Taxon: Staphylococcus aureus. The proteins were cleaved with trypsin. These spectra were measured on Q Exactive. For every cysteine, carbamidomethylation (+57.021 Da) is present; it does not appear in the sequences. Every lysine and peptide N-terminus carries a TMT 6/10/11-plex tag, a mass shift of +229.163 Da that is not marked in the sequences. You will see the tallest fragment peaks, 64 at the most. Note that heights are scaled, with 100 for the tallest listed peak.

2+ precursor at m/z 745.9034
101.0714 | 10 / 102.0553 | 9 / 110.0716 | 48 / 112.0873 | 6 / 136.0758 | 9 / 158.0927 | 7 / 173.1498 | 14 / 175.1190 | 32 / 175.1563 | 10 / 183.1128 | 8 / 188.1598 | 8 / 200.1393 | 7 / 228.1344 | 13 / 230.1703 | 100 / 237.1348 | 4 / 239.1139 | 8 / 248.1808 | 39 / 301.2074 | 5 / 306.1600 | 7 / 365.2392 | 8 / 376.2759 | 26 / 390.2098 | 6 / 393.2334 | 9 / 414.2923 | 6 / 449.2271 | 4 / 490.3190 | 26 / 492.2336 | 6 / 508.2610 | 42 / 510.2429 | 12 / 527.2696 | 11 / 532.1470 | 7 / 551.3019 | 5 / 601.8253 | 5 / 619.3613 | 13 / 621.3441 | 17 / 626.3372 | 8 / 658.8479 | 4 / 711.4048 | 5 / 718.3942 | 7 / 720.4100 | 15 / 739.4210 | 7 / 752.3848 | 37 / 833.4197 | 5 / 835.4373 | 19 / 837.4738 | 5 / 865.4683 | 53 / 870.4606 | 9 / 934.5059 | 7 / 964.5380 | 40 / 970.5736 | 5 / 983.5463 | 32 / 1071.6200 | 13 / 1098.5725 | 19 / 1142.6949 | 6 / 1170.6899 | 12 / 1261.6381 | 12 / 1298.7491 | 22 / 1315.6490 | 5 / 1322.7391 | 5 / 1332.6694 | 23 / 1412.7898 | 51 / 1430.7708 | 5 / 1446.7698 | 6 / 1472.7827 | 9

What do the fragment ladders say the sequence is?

Precursor m/z 745.9034 at 2+ works out to 1489.792 Da neutral mass.

y-ion ladder, read starting at the C-terminus, from H2O plus a proton (19.018):
y1 175.1190: +156.1012 = R
y3 390.2098: +215.0908 = possibly N + T, or Q + S (order not shown)
y4 527.2696: +137.0598 = H
y5 626.3372: +99.0676 = V
y6 739.4210: +113.0838 = L/I
y7 870.4606: +131.0396 = M
y8 983.5463: +113.0857 = L/I
y9 1098.5725: +115.0262 = D
Mass difference, last y ion to MH+: 392.23 = Y with the terminal +229.16

b series from the N-terminal end, starting value H+ (1.007):
b1 393.2334: +392.2261 = Y with the terminal +229.16
b2 508.2610: +115.0276 = D
b3 621.3441: +113.0831 = L/I
b4 752.3848: +131.0407 = M
b5 865.4683: +113.0835 = L/I
b6 964.5380: +99.0697 = V

What the steps support is YDLMLVH[gap 215.0908]R; they leave the rest open. Any L could be I.

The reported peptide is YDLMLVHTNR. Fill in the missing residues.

215.0908 = TN (calculated 215.091)
Calculated mass 1489.791 Da; observed 1489.792 Da.

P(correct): 99%
What each peak is: 110.0716 -> immonium H, 112.0873 -> immonium R-NH3, 136.0758 -> immonium Y, 158.0927 -> y1-NH3, 175.1190 -> y1, 230.1703 -> whole tag, 237.1348 -> int. VH, 239.1139 -> int. HT, 365.2392 -> a1, 390.2098 -> y3, 393.2334 -> b1, 508.2610 -> b2, 510.2429 -> y4-NH3, 527.2696 -> y4, 551.3019 -> b7^2, 601.8253 -> b8^2, 621.3441 -> b3, 626.3372 -> y5, 658.8479 -> b9^2, 739.4210 -> y6, 752.3848 -> b4, 837.4738 -> a5, 865.4683 -> b5, 870.4606 -> y7, 964.5380 -> b6, 983.5463 -> y8, 1098.5725 -> y9